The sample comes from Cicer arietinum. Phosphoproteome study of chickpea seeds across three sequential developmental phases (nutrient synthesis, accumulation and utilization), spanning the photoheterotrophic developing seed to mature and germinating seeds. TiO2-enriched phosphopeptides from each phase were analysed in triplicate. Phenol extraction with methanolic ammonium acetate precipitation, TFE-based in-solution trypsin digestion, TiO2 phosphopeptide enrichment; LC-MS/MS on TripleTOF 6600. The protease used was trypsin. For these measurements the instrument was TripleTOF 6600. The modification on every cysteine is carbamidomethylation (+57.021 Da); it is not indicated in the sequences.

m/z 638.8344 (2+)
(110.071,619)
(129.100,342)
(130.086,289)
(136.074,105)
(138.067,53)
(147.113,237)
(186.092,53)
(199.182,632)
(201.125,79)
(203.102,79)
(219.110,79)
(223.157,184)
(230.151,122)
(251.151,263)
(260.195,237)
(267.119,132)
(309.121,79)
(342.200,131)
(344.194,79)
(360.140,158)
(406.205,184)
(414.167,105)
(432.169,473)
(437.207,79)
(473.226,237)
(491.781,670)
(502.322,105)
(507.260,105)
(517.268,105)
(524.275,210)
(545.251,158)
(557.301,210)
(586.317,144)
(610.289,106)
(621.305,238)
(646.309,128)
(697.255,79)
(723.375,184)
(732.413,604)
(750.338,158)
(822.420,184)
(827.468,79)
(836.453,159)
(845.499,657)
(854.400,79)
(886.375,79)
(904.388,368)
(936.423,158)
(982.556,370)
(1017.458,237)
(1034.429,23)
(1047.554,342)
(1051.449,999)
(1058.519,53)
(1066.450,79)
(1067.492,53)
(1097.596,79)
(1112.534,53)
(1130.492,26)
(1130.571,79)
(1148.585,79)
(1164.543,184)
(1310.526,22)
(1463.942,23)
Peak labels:
ion	m/z
y1 +K	147.11
y2 +L	260.20
y4 +EI	502.32
y6 +TE	732.41
y7 +L	845.50
y8 +H	982.56
y8++	491.78
y9++ +M	557.30
b3 +YMH	432.17
b4 +L	545.25
b5 +T	646.31
b7 +EE	904.39
b8 +I	1017.46
b9 +L	1130.57
y1-NH3	130.09
b7-H2O	886.38
b9-H2O	1112.53
a2	267.12
internal HL-CO	223.16
internal HL	251.15
internal TEE	360.14
internal LTEE	473.23
imm. H	110.07
imm. Y	136.07
Leading candidate: YMHLTEEILK (0.99)
PTMs: none
Intensity explained: 52%
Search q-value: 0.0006
From protein: chalcone synthase (LOC101513808, A0A1S2YC92)
Order taken from the database: none
Likely also present: IIDWENTCVK/2 at m/z 639.31, with b3 342.20, y4 507.26, y5 621.31, y7 936.42, y8 1051.45